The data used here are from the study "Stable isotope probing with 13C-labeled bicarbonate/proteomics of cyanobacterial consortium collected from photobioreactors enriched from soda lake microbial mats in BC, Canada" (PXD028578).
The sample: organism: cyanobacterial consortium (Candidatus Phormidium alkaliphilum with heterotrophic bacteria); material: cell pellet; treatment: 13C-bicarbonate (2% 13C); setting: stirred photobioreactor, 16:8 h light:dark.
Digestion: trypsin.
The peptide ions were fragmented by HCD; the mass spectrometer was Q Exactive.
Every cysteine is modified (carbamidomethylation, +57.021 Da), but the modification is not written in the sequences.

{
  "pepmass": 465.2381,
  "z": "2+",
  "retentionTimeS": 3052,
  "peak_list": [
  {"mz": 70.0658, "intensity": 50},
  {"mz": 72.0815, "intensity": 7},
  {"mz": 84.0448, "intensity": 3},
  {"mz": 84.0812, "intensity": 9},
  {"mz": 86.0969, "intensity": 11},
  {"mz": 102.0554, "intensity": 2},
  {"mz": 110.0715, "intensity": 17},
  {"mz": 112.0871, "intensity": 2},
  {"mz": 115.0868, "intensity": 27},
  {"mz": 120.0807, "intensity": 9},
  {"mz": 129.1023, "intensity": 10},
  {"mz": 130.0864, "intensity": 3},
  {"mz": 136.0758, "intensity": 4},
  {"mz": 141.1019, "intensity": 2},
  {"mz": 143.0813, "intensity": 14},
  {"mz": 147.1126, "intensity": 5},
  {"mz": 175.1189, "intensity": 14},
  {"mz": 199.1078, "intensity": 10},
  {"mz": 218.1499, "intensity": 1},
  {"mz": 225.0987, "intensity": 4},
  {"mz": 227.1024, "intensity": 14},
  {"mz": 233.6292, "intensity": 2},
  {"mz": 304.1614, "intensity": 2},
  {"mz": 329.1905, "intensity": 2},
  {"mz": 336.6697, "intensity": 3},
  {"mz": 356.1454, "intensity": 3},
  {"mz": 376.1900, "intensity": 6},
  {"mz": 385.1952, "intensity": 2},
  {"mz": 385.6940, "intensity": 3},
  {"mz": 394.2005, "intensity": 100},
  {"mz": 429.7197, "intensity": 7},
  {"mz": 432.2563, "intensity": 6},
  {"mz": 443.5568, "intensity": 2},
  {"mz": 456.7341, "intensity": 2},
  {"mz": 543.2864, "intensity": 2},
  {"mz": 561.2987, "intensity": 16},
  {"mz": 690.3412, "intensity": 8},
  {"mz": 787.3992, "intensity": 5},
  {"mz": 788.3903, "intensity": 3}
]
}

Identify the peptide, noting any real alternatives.
AAPDSINNK
Confidence: fairly confident, 95%
Other possibilities: none in contention

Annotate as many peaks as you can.
394.2005 is y7(2+), 70.0658 is immonium P, 115.0868 is a2, 143.0813 is b2, 86.0969 is immonium L/I, 129.1023 is y1-H2O, 84.0812 is immonium K-NH3, 690.3412 is y6, 429.7197 is y8(2+), 787.3992 is y7, 147.1126 is y1, 336.6697 is y6-H2O(2+), 130.0864 is y1-NH3, 385.1952 is y7-H2O(2+)

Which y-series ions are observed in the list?
y1, y6, y7 and y8.

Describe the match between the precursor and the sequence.
The calculated m/z is 465.2380, so the error is +0.3 ppm.

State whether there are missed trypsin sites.
No.